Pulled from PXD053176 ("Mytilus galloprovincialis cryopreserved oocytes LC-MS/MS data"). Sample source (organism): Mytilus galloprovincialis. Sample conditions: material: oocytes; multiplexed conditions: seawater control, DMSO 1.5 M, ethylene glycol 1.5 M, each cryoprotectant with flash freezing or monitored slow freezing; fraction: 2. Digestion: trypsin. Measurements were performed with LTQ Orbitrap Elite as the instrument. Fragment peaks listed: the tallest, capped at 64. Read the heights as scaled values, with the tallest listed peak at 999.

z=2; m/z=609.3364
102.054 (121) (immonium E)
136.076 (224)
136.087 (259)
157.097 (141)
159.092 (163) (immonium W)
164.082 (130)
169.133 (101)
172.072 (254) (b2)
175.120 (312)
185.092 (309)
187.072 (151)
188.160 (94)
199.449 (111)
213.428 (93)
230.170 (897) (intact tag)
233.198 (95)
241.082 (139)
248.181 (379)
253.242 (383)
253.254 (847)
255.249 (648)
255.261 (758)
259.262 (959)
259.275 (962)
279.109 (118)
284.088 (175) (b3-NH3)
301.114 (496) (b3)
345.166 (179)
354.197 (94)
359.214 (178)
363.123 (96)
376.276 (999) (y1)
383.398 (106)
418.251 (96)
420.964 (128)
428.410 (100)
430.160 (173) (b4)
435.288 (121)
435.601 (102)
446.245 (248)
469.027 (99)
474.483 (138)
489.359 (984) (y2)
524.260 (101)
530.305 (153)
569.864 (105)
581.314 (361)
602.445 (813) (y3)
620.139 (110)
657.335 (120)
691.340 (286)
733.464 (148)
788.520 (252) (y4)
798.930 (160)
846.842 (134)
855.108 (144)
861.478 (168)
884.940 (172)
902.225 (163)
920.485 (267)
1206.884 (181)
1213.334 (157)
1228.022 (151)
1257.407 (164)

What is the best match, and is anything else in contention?
NGEEWLIK(+229.16)
Confidence in the match: very likely, 90%

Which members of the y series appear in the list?
y1, y2, y3 and y4.

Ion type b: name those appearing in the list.
b2, b3 and b4.

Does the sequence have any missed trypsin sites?
Missed sites: 0.

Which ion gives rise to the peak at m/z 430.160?
For m/z 430.160, the assignment is b4: the first 4 residues (NGEE), charge 1+.